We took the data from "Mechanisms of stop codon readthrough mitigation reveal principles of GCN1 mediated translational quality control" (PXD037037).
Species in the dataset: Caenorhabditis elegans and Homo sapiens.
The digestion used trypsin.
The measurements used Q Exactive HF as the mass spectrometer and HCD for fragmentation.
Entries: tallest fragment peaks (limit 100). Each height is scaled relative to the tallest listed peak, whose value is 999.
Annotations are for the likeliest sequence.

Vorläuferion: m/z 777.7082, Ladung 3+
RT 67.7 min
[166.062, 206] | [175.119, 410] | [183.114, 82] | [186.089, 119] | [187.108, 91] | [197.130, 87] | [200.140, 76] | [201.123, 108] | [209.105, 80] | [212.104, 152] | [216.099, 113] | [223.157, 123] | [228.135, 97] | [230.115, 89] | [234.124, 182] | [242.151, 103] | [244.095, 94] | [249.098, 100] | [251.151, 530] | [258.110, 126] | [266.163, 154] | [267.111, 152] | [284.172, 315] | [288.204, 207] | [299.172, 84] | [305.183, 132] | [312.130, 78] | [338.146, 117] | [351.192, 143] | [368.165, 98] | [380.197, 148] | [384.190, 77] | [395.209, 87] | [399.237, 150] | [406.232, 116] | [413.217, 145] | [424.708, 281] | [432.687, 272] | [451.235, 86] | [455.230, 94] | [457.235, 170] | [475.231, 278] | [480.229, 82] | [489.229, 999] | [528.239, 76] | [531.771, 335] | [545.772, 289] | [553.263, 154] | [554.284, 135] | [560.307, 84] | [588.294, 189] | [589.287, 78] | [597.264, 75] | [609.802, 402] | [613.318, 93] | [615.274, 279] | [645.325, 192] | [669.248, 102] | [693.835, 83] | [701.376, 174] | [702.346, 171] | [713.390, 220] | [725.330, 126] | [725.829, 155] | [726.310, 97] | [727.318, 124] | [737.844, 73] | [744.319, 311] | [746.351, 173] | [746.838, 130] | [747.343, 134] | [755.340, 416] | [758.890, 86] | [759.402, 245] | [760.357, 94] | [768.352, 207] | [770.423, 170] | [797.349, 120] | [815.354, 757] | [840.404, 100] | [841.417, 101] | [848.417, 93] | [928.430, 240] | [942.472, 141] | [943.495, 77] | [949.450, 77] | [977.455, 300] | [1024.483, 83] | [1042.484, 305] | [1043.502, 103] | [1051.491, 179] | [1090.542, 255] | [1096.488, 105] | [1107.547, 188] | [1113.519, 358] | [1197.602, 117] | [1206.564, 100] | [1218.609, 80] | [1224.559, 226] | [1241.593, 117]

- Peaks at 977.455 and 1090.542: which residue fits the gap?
  For a gap of 113.087, the match is leucine or isoleucine (L/I), with residue mass 113.084.

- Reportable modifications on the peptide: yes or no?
  Yes, the peptide bears oxidation on M7.

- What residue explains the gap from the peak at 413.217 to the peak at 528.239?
  Spacing 115.022 -> aspartate (D), residue mass 115.027.

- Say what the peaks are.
  284.17 (y2), 413.22 (y3), 528.24 (y4), 615.27 (y5), 744.32 (y6), 815.35 (y7), 928.43 (y8), 1042.48 (y9), 1113.52 (y10), 1241.59 (y11), 251.15 (b2), 380.20 (b3), 451.24 (b4), 588.29 (b5), 701.38 (b6), 351.19 (b6 2+), 848.42 (b7), 424.71 (b7 2+), 977.46 (b8), 489.23 (b8 2+), 1090.54 (b9), 545.77 (b9 2+), 1218.61 (b10), 609.80 (b10 2+), 645.33 (b11 2+), 702.35 (b12 2+), 758.89 (b13 2+), 1024.48 (b18 2+), 266.16 (y2-H2O), 395.21 (y3-H2O), 597.26 (y5-H2O), 726.31 (y6-H2O), 797.35 (y7-H2O), 1096.49 (y10-NH3), 1224.56 (y11-NH3), 480.23 (b8-H2O 2+), 693.84 (b12-NH3 2+), 223.16 (a2), 186.09 (int AN), 200.14 (int NL-CO), 209.11 (int AH), 228.14 (int NL), 242.15 (int IQ), 249.10 (int HE-H2O), 267.11 (int HE), 299.17 (int ANL), 338.15 (int HEA)

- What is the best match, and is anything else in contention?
  IHEAHLM[Oxidation]EIQANLAESDEHK, 99%

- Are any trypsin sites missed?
  It has none.